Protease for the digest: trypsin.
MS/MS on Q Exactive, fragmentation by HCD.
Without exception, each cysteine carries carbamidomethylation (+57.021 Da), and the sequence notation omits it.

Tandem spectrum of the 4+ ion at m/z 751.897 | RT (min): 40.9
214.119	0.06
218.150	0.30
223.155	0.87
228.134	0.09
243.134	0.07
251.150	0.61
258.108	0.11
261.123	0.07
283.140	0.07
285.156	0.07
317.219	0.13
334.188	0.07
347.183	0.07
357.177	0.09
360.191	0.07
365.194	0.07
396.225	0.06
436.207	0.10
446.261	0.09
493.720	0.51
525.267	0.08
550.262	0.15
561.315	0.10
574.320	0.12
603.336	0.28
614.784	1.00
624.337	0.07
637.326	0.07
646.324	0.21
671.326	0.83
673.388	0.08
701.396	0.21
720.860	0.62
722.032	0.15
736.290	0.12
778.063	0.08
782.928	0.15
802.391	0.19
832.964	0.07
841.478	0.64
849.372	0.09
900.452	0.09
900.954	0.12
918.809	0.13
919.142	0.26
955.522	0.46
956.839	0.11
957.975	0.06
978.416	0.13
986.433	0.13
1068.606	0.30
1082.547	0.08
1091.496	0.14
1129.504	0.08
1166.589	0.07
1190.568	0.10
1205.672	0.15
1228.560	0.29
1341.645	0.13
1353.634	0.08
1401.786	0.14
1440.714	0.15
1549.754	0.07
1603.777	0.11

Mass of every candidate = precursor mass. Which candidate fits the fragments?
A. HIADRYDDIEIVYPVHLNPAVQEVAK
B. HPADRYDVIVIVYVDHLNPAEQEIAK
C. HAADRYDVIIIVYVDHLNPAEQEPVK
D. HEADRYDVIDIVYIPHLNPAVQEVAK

HIADRYDDIEIVYPVHLNPAVQEVAK (A). How many b and y ions does each candidate match? 33 for A, 2 for B, 1 for C and 19 for D.

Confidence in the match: 99%
Matched peaks: y2 at 218.150, a2 at 223.155, internal LN at 228.134, internal IE at 243.134, b2 at 251.150, internal QE at 258.108, internal YP at 261.123, internal NPA at 283.140, y3 at 317.219, internal PVH at 334.188, internal VQE at 357.177, internal VYP at 360.191, internal HLN at 365.194, internal LNPA at 396.225, b7++ at 436.207, y4 at 446.261, b8++ at 493.720, internal PAVQE at 525.267, b9++ at 550.262, internal PVHLN at 561.315, y5 at 574.320, y11++ at 603.336, b10++ at 614.784, internal PAVQEV at 624.337, b16+++ at 646.324, b11++ at 671.326, y6 at 673.388, y13++ at 701.396, b12++ at 720.860, b18+++ at 722.032, b20+++ at 778.063, y14++ at 782.928, b13++ at 802.391, y8 at 841.478, b15++ at 900.452, b15++ iso1 at 900.954, y24+++ at 918.809, y24+++ iso1 at 919.142, y9 at 955.522, b8 at 986.433, y10 at 1068.606, b18++ at 1082.547, b20++ at 1166.589, y11 at 1205.672, b10 at 1228.560, b11 at 1341.645, y13 at 1401.786, b12 at 1440.714, b13 at 1603.777